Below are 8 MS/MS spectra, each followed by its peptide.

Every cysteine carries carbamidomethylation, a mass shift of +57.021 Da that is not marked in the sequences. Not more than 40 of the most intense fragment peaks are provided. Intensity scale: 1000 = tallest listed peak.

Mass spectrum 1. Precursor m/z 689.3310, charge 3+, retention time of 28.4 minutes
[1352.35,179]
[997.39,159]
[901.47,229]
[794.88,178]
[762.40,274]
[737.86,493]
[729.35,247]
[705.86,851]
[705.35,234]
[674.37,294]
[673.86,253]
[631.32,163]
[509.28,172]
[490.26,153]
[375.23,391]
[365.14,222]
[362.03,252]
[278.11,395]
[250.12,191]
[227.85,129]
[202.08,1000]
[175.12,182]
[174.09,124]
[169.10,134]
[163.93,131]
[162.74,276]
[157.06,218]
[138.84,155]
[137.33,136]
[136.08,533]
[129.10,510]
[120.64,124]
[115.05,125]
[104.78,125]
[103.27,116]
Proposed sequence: SNYNLPM(+15.99)HKM(+15.99)INTDLSR (90%)
Peak identities:
[1352.35,179] (none)
[997.39,159] (none)
[901.47,229] (y8-CH4SO)
[794.88,178] (none)
[762.40,274] (none)
[737.86,493] (y12(2+))
[729.35,247] (y12-NH3(2+))
[705.86,851] (y12-CH4SO(2+))
[705.35,234] (y6)
[674.37,294] (none)
[673.86,253] (none)
[631.32,163] (none)
[509.28,172] (none)
[490.26,153] (y4)
[375.23,391] (y3)
[365.14,222] (b3)
[362.03,252] (none)
[278.11,395] (none)
[250.12,191] (none)
[227.85,129] (none)
[202.08,1000] (b2)
[175.12,182] (y1)
[174.09,124] (a2)
[169.10,134] (none)
[163.93,131] (none)
[162.74,276] (none)
[157.06,218] (none)
[138.84,155] (none)
[137.33,136] (none)
[136.08,533] (immonium Y)
[129.10,510] (none)
[120.64,124] (none)
[115.05,125] (none)
[104.78,125] (none)
[103.27,116] (none)

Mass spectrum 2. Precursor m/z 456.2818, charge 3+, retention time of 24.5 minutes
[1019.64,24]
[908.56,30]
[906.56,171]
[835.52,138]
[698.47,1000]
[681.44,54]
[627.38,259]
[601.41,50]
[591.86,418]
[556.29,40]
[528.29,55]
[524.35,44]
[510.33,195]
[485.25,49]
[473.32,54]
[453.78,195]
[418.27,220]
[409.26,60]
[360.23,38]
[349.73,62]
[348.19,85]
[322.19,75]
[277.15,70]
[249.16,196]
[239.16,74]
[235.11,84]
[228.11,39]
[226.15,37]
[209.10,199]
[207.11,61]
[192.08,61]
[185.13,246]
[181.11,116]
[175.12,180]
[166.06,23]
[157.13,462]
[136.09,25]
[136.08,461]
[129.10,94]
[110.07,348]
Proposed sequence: LAYIAHPKLGKR (99%)
Peak identities:
[1019.64,24] (y9)
[908.56,30] (none)
[906.56,171] (y8)
[835.52,138] (y7)
[698.47,1000] (y6)
[681.44,54] (y6-NH3)
[627.38,259] (y11(2+))
[601.41,50] (y5)
[591.86,418] (y10(2+))
[556.29,40] (none)
[528.29,55] (none)
[524.35,44] (int. PKLGK)
[510.33,195] (y9(2+))
[485.25,49] (int. YIAH)
[473.32,54] (y4)
[453.78,195] (y8(2+))
[418.27,220] (y7(2+))
[409.26,60] (none)
[360.23,38] (y3)
[349.73,62] (y6(2+))
[348.19,85] (b3)
[322.19,75] (int. IAH)
[277.15,70] (int. YI)
[249.16,196] (int. YI-CO)
[239.16,74] (none)
[235.11,84] (int. AY)
[228.11,39] (none)
[226.15,37] (int. PK)
[209.10,199] (int. AH)
[207.11,61] (int. AY-CO)
[192.08,61] (none)
[185.13,246] (b2)
[181.11,116] (int. AH-CO)
[175.12,180] (y1)
[166.06,23] (none)
[157.13,462] (a2)
[136.09,25] (none)
[136.08,461] (immonium Y)
[129.10,94] (none)
[110.07,348] (immonium H)

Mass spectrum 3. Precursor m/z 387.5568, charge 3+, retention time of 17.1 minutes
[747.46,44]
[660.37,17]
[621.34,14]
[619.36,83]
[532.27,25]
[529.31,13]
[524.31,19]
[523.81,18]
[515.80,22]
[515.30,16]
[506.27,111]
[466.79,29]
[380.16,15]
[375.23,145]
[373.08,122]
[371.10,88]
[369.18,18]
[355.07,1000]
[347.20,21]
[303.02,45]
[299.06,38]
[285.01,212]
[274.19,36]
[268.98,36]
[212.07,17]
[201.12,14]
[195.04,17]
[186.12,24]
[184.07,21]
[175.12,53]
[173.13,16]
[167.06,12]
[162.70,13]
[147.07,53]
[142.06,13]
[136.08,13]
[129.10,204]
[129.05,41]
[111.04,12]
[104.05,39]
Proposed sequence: NNGKKLMTVR (99%)
Peak identities:
[747.46,44] (y6)
[660.37,17] (none)
[621.34,14] (none)
[619.36,83] (y5)
[532.27,25] (none)
[529.31,13] (none)
[524.31,19] (y9(2+) M+1)
[523.81,18] (y9(2+))
[515.80,22] (none)
[515.30,16] (y9-NH3(2+))
[506.27,111] (y4)
[466.79,29] (y8(2+))
[380.16,15] (none)
[375.23,145] (y3)
[373.08,122] (none)
[371.10,88] (none)
[369.18,18] (none)
[355.07,1000] (none)
[347.20,21] (none)
[303.02,45] (none)
[299.06,38] (none)
[285.01,212] (none)
[274.19,36] (y2)
[268.98,36] (none)
[212.07,17] (b2-NH3)
[201.12,14] (none)
[195.04,17] (none)
[186.12,24] (none)
[184.07,21] (none)
[175.12,53] (y1)
[173.13,16] (none)
[167.06,12] (none)
[162.70,13] (none)
[147.07,53] (none)
[142.06,13] (none)
[136.08,13] (none)
[129.10,204] (none)
[129.05,41] (none)
[111.04,12] (none)
[104.05,39] (immonium M)

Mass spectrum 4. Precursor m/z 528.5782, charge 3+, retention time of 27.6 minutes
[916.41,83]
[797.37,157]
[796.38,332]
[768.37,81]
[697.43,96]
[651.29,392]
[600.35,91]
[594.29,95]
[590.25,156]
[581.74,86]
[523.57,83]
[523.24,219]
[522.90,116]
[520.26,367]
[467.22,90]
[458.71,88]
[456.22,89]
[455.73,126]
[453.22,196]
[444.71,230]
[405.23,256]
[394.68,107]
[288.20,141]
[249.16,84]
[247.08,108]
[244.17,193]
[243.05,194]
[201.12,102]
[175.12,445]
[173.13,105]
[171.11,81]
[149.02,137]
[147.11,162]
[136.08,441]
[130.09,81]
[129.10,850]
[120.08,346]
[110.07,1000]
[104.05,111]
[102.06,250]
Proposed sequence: YRFQSNHMDMVR (90%)
Peak identities:
[916.41,83] (b7-NH3)
[797.37,157] (none)
[796.38,332] (b6)
[768.37,81] (none)
[697.43,96] (none)
[651.29,392] (y5)
[600.35,91] (none)
[594.29,95] (none)
[590.25,156] (b9(2+))
[581.74,86] (b9-NH3(2+))
[523.57,83] (none)
[523.24,219] (p-NH3(3+) M+1)
[522.90,116] (p-NH3(3+))
[520.26,367] (y4)
[467.22,90] (b7(2+))
[458.71,88] (b7-NH3(2+))
[456.22,89] (none)
[455.73,126] (none)
[453.22,196] (none)
[444.71,230] (none)
[405.23,256] (y3)
[394.68,107] (y6(2+))
[288.20,141] (none)
[249.16,84] (none)
[247.08,108] (none)
[244.17,193] (none)
[243.05,194] (none)
[201.12,102] (none)
[175.12,445] (y1)
[173.13,105] (none)
[171.11,81] (none)
[149.02,137] (none)
[147.11,162] (none)
[136.08,441] (immonium Y)
[130.09,81] (none)
[129.10,850] (none)
[120.08,346] (immonium F)
[110.07,1000] (immonium H)
[104.05,111] (immonium M)
[102.06,250] (none)

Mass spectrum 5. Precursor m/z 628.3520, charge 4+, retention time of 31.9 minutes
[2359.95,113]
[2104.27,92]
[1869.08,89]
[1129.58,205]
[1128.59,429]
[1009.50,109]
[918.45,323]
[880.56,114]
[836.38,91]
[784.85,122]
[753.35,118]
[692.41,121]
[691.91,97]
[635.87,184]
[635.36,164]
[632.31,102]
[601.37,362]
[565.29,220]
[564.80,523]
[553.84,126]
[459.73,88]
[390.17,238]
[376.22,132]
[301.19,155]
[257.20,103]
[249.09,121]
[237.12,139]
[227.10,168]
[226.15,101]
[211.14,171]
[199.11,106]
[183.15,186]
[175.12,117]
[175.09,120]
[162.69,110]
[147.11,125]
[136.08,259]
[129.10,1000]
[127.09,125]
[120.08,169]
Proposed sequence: KKPVKVEAPEYIPISDDPKASAK (90%)
Peak identities:
[2359.95,113] (none)
[2104.27,92] (none)
[1869.08,89] (none)
[1129.58,205] (none)
[1128.59,429] (y11)
[1009.50,109] (none)
[918.45,323] (y9)
[880.56,114] (b8)
[836.38,91] (none)
[784.85,122] (none)
[753.35,118] (none)
[692.41,121] (b12(2+) M+1)
[691.91,97] (b12(2+))
[635.87,184] (none)
[635.36,164] (b11(2+))
[632.31,102] (none)
[601.37,362] (y6)
[565.29,220] (none)
[564.80,523] (y11(2+))
[553.84,126] (b10(2+))
[459.73,88] (y9(2+))
[390.17,238] (int. PEY)
[376.22,132] (y4)
[301.19,155] (y6(2+))
[257.20,103] (b2)
[249.09,121] (none)
[237.12,139] (none)
[227.10,168] (int. PE)
[226.15,101] (int. KP)
[211.14,171] (int. IP)
[199.11,106] (int. PE-CO)
[183.15,186] (int. IP-CO)
[175.12,117] (none)
[175.09,120] (none)
[162.69,110] (none)
[147.11,125] (y1)
[136.08,259] (immonium Y)
[129.10,1000] (b2(2+))
[127.09,125] (none)
[120.08,169] (none)

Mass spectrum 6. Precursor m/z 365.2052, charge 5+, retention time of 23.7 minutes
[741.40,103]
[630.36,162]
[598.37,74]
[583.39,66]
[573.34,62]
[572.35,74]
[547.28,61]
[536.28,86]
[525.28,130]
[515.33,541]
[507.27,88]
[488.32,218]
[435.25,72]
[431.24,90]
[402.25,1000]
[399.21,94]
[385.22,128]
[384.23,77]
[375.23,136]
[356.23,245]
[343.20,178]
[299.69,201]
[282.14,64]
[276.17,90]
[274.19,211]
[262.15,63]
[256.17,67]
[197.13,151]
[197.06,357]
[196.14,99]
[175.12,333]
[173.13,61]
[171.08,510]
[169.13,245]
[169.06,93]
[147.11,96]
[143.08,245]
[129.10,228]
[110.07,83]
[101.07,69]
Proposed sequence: LPRPSSLSDKTQLHSR (90%)
Peak identities:
[741.40,103] (y6)
[630.36,162] (none)
[598.37,74] (none)
[583.39,66] (none)
[573.34,62] (none)
[572.35,74] (none)
[547.28,61] (none)
[536.28,86] (y9(2+))
[525.28,130] (none)
[515.33,541] (none)
[507.27,88] (none)
[488.32,218] (none)
[435.25,72] (y7(2+))
[431.24,90] (none)
[402.25,1000] (none)
[399.21,94] (y3)
[385.22,128] (none)
[384.23,77] (none)
[375.23,136] (none)
[356.23,245] (none)
[343.20,178] (none)
[299.69,201] (none)
[282.14,64] (none)
[276.17,90] (b5(2+))
[274.19,211] (none)
[262.15,63] (y2)
[256.17,67] (none)
[197.13,151] (none)
[197.06,357] (none)
[196.14,99] (none)
[175.12,333] (y1)
[173.13,61] (none)
[171.08,510] (none)
[169.13,245] (none)
[169.06,93] (none)
[147.11,96] (none)
[143.08,245] (none)
[129.10,228] (none)
[110.07,83] (immonium H)
[101.07,69] (immonium Q)

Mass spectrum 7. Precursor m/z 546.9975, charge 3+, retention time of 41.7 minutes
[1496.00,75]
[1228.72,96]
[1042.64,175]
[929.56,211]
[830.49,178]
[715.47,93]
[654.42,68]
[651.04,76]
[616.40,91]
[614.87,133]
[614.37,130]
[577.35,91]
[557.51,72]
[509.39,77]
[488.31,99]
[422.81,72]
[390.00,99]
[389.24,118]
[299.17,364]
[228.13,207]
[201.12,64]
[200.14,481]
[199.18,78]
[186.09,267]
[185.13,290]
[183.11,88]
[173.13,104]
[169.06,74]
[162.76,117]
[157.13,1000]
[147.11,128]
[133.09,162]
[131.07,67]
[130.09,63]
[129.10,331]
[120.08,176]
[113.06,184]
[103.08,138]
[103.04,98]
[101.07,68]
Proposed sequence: AINIGQLVDVKVLEK (99%)
Peak identities:
[1496.00,75] (none)
[1228.72,96] (none)
[1042.64,175] (y9)
[929.56,211] (y8)
[830.49,178] (y7)
[715.47,93] (y6)
[654.42,68] (none)
[651.04,76] (none)
[616.40,91] (y5)
[614.87,133] (y11(2+) M+1)
[614.37,130] (y11(2+))
[577.35,91] (y10-NH3(2+))
[557.51,72] (none)
[509.39,77] (none)
[488.31,99] (y4)
[422.81,72] (none)
[390.00,99] (none)
[389.24,118] (y3)
[299.17,364] (b3)
[228.13,207] (int. IN)
[201.12,64] (none)
[200.14,481] (int. IN-CO)
[199.18,78] (none)
[186.09,267] (int. GQ)
[185.13,290] (b2)
[183.11,88] (none)
[173.13,104] (none)
[169.06,74] (none)
[162.76,117] (none)
[157.13,1000] (a2)
[147.11,128] (y1)
[133.09,162] (none)
[131.07,67] (none)
[130.09,63] (y1-NH3)
[129.10,331] (y1-H2O)
[120.08,176] (none)
[113.06,184] (none)
[103.08,138] (none)
[103.04,98] (none)
[101.07,68] (immonium Q)

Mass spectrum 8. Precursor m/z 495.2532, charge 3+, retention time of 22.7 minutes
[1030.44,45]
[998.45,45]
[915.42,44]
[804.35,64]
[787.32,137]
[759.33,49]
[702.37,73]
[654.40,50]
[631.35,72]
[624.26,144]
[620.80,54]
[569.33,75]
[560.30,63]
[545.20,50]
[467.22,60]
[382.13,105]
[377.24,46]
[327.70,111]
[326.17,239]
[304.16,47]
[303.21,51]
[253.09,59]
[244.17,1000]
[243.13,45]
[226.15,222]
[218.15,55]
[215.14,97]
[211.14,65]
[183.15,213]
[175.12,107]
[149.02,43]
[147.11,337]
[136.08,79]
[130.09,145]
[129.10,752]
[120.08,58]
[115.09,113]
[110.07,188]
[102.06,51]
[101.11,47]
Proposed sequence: LEDHEYKPLDPK (99%)
Peak identities:
[1030.44,45] (none)
[998.45,45] (none)
[915.42,44] (b7)
[804.35,64] (none)
[787.32,137] (b6)
[759.33,49] (a6)
[702.37,73] (none)
[654.40,50] (none)
[631.35,72] (none)
[624.26,144] (b5)
[620.80,54] (b10(2+))
[569.33,75] (y5)
[560.30,63] (none)
[545.20,50] (int. DHEY)
[467.22,60] (none)
[382.13,105] (int. EDH)
[377.24,46] (none)
[327.70,111] (none)
[326.17,239] (int. PLD)
[304.16,47] (none)
[303.21,51] (none)
[253.09,59] (int. DH)
[244.17,1000] (y2)
[243.13,45] (b2)
[226.15,222] (y2-H2O)
[218.15,55] (none)
[215.14,97] (a2)
[211.14,65] (int. PL)
[183.15,213] (int. PL-CO)
[175.12,107] (none)
[149.02,43] (none)
[147.11,337] (y1)
[136.08,79] (immonium Y)
[130.09,145] (y1-NH3)
[129.10,752] (y1-H2O)
[120.08,58] (none)
[115.09,113] (none)
[110.07,188] (immonium H)
[102.06,51] (immonium E)
[101.11,47] (immonium K)

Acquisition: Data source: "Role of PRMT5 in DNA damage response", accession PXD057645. Sample source (organism): Homo sapiens. The study examines PRMT5, a symmetric arginine dimethyltransferase, and its interacting nuclear and mitochondrial proteins in human cells, and evaluates arginine methylation of these partners. The sample: treatment: untreated. Digestion protease: trypsin. How were the spectra acquired? On Orbitrap Exploris 240, using HCD.